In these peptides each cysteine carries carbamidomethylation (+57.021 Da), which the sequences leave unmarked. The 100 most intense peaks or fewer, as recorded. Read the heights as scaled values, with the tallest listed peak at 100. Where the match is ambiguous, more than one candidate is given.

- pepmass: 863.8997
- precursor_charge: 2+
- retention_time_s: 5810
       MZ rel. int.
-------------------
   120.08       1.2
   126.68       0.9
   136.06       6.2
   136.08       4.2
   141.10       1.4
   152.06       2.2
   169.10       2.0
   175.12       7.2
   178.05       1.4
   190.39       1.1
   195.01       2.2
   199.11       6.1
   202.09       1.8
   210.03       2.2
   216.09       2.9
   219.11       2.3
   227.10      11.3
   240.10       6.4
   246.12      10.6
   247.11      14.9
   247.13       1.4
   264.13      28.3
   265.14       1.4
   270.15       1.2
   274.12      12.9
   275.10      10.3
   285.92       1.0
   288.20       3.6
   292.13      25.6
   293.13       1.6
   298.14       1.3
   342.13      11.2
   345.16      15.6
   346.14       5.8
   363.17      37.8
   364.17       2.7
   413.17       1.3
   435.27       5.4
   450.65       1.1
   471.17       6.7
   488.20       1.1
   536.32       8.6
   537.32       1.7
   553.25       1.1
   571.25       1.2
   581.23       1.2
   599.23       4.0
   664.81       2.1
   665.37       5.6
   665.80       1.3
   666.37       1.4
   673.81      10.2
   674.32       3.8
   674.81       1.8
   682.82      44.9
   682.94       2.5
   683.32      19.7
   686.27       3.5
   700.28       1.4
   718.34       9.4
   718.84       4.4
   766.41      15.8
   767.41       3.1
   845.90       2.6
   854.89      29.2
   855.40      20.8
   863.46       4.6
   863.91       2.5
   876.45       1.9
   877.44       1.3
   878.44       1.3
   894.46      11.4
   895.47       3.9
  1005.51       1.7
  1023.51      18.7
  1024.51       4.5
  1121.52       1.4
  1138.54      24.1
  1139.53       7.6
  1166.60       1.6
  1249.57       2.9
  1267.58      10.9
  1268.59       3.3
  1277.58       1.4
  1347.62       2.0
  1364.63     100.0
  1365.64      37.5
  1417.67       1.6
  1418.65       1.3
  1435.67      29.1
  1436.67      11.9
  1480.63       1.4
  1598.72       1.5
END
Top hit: QYAPEDEQTETFLR (high)
Elemental formula: C75H111N19O28
Calculated monoisotopic mass: 1725.7846 Da
Mass error: +0.1 ppm
Share of listed intensity explained: 89%
Backbone bonds with an ion: 13 of 13
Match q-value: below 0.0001
Ions assigned:
ion	m/z
imm F	120.08
imm Y	136.08
AP-CO internal	141.10
AP internal	169.10
y1	175.12
PE-CO internal	199.11
PE internal	227.10
a2	264.13
a2+i	265.14
b2-H2O	274.12
b2-NH3	275.10
y2	288.20
b2	292.13
b2+i	293.13
APE internal	298.14
PED internal	342.13
b3-H2O	345.16
b3-NH3	346.14
b3	363.17
b3+i	364.17
APED internal	413.17
y3	435.27
PEDE internal	471.17
EQTE internal	488.20
y4	536.32
y4+i	537.32
b5-H2O	571.25
PEDEQ internal	599.23
y5	665.37
y5+i	666.37
y11-H2O²⁺	673.81
y11-H2O²⁺+i	674.32
y11²⁺	682.82
y11²⁺+i	683.32
b6-H2O	686.27
PEDEQT internal	700.28
y12²⁺	718.34
y12²⁺+i	718.84
y6	766.41
y6+i	767.41
precursor-H2O²⁺	854.89
precursor-H2O²⁺+i	855.40
y7-H2O	876.45
y7-NH3	877.44
y7-NH3+i	878.44
y7	894.46
y7+i	895.47
y8-H2O	1005.51
y8	1023.51
y8+i	1024.51
y9-NH3	1121.52
y9	1138.54
y9+i	1139.53
y10-H2O	1249.57
y10	1267.58
y10+i	1268.59
y11-NH3	1347.62
y11	1364.63
y11+i	1365.64
y12-H2O	1417.67
y12-NH3	1418.65
y12	1435.67
y12+i	1436.67
y13	1598.72

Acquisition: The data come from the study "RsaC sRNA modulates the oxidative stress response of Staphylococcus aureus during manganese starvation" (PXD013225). The sample originates from Staphylococcus aureus. Sample conditions: material: cytoplasmic proteins; method: label-free nanoLC-MS/MS. Protease for the digest: trypsin.